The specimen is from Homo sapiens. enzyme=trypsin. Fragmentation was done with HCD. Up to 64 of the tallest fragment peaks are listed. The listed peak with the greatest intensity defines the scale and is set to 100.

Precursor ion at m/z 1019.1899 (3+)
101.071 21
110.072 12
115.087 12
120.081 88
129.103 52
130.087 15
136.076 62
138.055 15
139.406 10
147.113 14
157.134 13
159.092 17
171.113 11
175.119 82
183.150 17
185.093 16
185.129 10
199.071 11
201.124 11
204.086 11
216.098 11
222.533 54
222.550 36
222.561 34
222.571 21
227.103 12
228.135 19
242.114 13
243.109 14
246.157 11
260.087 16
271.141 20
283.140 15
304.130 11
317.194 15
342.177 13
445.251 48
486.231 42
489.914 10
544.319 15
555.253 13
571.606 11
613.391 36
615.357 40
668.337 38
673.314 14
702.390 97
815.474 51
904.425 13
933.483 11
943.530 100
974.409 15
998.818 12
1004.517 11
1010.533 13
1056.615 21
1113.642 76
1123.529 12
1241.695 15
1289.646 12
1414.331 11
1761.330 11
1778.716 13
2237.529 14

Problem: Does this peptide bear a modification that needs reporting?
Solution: Yes. On the peptide: carbamylation on the N-terminus.

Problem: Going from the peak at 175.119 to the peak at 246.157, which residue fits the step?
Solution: The difference is 71.038, which corresponds to alanine (A), residue mass 71.037.

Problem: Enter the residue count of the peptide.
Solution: 29 amino acid residues.

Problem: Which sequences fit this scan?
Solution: (+43.01)-VQNTSLEAIVQNASSDNQGIQLSAVQAAR
Est. probability: 99%
Also possible: nothing close

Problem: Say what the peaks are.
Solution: {"y1": 175.119, "y2": 246.157, "y3": 317.194, "y4": 445.251, "y5": 544.319, "y6": 615.357, "y7": 702.390, "y8": 815.474, "y9": 943.530, "y10": 1056.615, "y11": 1113.642, "y12": 1241.695, "b2": 271.141, "b4": 486.231, "b5-18": 555.253, "b6-18": 668.337, "a1": 115.087, "int(AI-28)": 157.134, "int(GI)": 171.113, "int(AI)": 185.129, "int(SL)": 201.124, "int(NT)": 216.098, "int(VQ)": 228.135, "int(QN)": 243.109, "int(VQN)": 342.177, "imm(Q)": 101.071}

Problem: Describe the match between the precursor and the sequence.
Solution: Using the theoretical m/z of 1019.1849, one obtains an error of +4.9 ppm.

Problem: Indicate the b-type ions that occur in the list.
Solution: b2 and b4.